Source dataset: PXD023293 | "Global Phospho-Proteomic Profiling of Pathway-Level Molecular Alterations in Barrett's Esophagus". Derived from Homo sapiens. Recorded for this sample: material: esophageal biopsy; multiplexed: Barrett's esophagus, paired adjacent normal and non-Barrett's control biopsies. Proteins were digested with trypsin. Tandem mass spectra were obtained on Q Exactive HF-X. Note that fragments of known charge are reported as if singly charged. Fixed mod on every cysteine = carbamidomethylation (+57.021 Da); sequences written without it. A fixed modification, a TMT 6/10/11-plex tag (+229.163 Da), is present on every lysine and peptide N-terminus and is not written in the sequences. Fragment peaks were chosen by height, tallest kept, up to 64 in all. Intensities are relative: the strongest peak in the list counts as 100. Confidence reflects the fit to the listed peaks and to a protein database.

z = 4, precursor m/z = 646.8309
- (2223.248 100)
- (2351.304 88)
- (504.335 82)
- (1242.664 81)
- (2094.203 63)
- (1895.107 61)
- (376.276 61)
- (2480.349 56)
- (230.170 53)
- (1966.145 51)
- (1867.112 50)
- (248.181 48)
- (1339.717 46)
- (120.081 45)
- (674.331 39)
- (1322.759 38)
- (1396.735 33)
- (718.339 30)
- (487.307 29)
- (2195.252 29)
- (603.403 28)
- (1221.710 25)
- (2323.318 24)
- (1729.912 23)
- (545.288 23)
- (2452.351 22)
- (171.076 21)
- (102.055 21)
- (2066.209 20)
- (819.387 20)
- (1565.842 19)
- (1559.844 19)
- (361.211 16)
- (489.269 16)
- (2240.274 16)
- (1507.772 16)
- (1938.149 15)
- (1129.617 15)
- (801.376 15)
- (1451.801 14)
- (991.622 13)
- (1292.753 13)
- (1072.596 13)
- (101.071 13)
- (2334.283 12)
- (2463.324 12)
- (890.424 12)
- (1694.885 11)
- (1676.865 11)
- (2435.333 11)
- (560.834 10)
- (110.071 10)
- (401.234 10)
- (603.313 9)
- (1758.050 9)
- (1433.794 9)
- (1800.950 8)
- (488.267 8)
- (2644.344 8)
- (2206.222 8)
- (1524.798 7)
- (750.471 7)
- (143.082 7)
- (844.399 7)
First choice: MQNDTAENETTEKEEK (very strong)
PTMs: only the fixed ones
Molecular formula: C98[13C]12H181N24[15N]3O41S
Theoretical neutral mass: 2583.2943 Da
Intensity explained: 26%
Bonds covered: 13 of 15
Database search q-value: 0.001
Organism: Homo sapiens
Observed mass: 2583.294 Da
Fragment matches:
| m/z | ion |
|---|---|
| 101.07 | imm Q |
| 102.06 | imm E |
| 230.17 | cleaved tag |
| 361.21 | b1 |
| 376.28 | y1 |
| 487.31 | y2-18 |
| 489.27 | b2 |
| 560.83 | y5^2+ |
| 603.31 | b3 |
| 718.34 | b4 |
| 801.38 | b5-18 |
| 819.39 | b5 |
| 890.42 | b6 |
| 991.62 | y4 |
| 1221.71 | y6 |
| 1322.76 | y7 |
| 1433.79 | y8-18 |
| 1451.80 | y8 |
| 1565.84 | y9 |
| 1676.87 | y10-18 |
| 1694.89 | y10 |